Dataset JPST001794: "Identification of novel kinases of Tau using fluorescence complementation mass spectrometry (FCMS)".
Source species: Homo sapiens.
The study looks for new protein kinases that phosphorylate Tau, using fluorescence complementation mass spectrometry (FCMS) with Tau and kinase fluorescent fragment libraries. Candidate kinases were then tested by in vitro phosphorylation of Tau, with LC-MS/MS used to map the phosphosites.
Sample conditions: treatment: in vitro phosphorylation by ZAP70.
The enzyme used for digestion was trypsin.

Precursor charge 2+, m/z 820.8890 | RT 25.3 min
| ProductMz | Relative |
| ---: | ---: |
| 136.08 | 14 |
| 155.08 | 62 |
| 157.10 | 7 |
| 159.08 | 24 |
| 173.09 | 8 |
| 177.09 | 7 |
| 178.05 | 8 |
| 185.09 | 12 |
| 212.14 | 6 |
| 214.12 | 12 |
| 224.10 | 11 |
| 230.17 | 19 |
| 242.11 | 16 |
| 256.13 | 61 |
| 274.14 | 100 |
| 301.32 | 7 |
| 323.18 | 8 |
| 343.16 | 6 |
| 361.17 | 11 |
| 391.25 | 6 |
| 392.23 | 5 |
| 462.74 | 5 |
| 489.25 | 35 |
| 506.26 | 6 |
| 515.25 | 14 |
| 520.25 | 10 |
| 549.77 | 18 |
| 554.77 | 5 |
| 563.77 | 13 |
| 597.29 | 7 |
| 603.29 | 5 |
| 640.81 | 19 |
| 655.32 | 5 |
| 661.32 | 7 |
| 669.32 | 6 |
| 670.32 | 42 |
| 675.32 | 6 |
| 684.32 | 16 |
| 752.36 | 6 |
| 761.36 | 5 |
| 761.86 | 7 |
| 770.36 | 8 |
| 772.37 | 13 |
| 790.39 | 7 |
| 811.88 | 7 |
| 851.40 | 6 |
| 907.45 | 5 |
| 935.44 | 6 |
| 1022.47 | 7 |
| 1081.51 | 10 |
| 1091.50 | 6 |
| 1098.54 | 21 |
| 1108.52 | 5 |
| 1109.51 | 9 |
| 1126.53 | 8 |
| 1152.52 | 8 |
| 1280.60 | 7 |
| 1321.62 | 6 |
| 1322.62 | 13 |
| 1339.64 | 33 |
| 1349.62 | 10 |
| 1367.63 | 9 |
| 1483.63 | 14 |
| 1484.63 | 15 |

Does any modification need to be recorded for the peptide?
Modified: yes (a TMT 6/10/11-plex tag on the N-terminus).

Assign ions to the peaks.
136.08 -> immonium Y, 155.08 -> int. PG, 157.10 -> int. SP-CO, 159.08 -> y2-H2O, 177.09 -> y2, 185.09 -> int. SP, 224.10 -> int. SPG-H2O, 230.17 -> whole tag, 242.11 -> int. SPG, 256.13 -> y3-H2O, 274.14 -> y3, 343.16 -> y4-H2O, 361.17 -> y4, 489.25 -> b3, 515.25 -> y6, 520.25 -> b8^2, 554.77 -> b9-H2O^2, 563.77 -> b9^2, 603.29 -> b10-H2O^2, 640.81 -> b11^2, 675.32 -> b12-H2O^2, 684.32 -> b12^2, 752.36 -> b14-H2O^2, 761.36 -> b14^2, 761.86 -> b14^2 13C, 772.37 -> b6-NH3, 811.88 -> p-H2O^2, 935.44 -> b7-NH3, 1022.47 -> b8-NH3, 1098.54 -> a9, 1108.52 -> b9-H2O, 1109.51 -> b9-NH3, 1126.53 -> b9, 1152.52 -> y12, 1280.60 -> b11, 1339.64 -> a12, 1349.62 -> b12-H2O, 1367.63 -> b12

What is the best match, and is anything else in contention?
[TMT6plex]-SGDRSGYSSPGSPGT [99%]

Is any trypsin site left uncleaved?
Missed cleavages: 1; C-terminal to R4.

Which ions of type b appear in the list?
b3, b8, b9, b11, b12 and b14.

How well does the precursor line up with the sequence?
theoretical_mz=820.8893; error=-0.4 ppm.